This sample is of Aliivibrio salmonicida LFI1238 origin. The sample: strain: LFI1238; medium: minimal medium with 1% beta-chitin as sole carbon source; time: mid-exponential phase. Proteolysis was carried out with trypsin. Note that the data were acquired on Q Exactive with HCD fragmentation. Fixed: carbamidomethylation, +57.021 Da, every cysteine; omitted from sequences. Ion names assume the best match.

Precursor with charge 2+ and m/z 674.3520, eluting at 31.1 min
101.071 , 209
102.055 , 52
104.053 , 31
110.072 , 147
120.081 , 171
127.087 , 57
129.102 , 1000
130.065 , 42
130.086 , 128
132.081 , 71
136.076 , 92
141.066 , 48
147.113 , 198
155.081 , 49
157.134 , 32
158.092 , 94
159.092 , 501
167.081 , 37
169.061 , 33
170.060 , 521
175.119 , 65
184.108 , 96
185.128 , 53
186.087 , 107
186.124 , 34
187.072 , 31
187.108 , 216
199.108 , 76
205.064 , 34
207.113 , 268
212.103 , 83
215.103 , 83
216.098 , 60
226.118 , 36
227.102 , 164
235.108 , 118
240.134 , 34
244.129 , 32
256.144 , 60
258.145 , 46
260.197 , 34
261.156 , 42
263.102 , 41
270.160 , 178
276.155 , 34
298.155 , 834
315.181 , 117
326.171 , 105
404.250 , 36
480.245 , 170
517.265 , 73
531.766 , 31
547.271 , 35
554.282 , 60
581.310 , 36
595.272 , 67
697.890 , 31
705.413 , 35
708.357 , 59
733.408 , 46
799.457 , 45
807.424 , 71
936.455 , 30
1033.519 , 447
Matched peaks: immonium E 102.055; immonium F 120.081; y(1)-H2O 129.102; y(1)-NH3 130.086; y(1) 147.113; immonium W 159.092; y(2)-H2O 258.145; y(2) 276.155; b(2)-NH3 298.155; b(2) 315.181; internal PEV 326.171; y(4) 480.245; y(9)++ 517.265; internal PEVLD 554.282; y(10)++ 581.310; y(5) 595.272; y(6) 708.357; y(7) 807.424; y(9) 1033.519
Ranked matches:
1) WKPEVLDGFEK [0.99]
Modifications: none; Formula: C64H94N14O18; Bond coverage: 8 of 10; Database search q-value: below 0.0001; Precursor neutral mass: 1346.689 Da